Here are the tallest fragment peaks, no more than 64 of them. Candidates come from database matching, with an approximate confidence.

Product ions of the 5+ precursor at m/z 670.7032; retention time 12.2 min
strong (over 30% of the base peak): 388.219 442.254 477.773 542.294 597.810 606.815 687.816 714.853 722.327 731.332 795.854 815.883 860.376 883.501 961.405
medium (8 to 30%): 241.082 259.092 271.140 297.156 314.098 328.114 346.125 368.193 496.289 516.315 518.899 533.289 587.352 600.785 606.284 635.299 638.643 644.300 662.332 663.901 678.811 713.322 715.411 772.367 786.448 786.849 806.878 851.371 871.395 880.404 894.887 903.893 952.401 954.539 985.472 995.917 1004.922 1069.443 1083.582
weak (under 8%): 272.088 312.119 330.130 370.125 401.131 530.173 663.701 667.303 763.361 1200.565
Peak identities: 388.22 y4, 516.32 y5 +K, 587.35 y6 +A, 715.41 y7 +Q, 786.45 y8 +A, 883.50 y9 +P, 442.25 y9^2, 954.54 y10 +A, 477.77 y10^2, 1083.58 y11 +E, 542.29 y11^2, 606.82 y12^2 +E, 714.85 y14^2 +SE, 772.37 y15^2 +D, 815.88 y16^2 +S, 880.40 y17^2 +E, 271.14 b3 +AQA, 985.47 b9, 1200.57 b11 +SQ, 600.79 b11^2, 644.30 b12^2 +S, 687.82 b13^2 +S, 731.33 b14^2 +S, 795.85 b15^2 +E, 860.38 b16^2 +E, 903.89 b17^2 +S, 961.41 b18^2 +D, 1004.92 b19^2 +S, 1069.44 b20^2 +E, 533.29 y11-18^2, 597.81 y12-18^2, 662.33 y13-18^2, 763.36 y15-18^2, 806.88 y16-18^2, 871.40 y17-18^2, 635.30 b12-18^2, 678.81 b13-18^2, 722.33 b14-18^2, 786.85 b15-18^2, 851.37 b16-18^2, 894.89 b17-18^2, 952.40 b18-18^2, 995.92 b19-18^2, 667.30 p-17^5, 241.08 internal EE-18, 259.09 internal EE, 297.16 internal PAQ, 312.12 internal EEA-18, 328.11 internal SEE-18, 330.13 internal EEA, 346.13 internal SEE, 368.19 internal APAQ, 496.29 internal PAQAK
Best hit: AQAGKREEDSQSSSEESDSEEEAPAQAKPSGK
P(correct): 0.99
Other contenders: nothing close
PTMs: none | Chemical formula: C132H213N41O61 | Calculated mass: 3348.4826 Da | Share of listed intensity explained: 93% | Protein: Treacle protein (TCOF1, Q13428) | Observed mass: 3348.480 Da | Order not fixed by the main ion series: A1-A3, G4-D9, S10-Q11, P29-K32

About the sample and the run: The sample was prepared from Homo sapiens. Sample conditions: strain: HEK293T; material: cells; treatment: MAGED2 wild type bait; genotype: MAGED2 wild type. Protein digestion was performed with trypsin. Fragment ions were generated by HCD.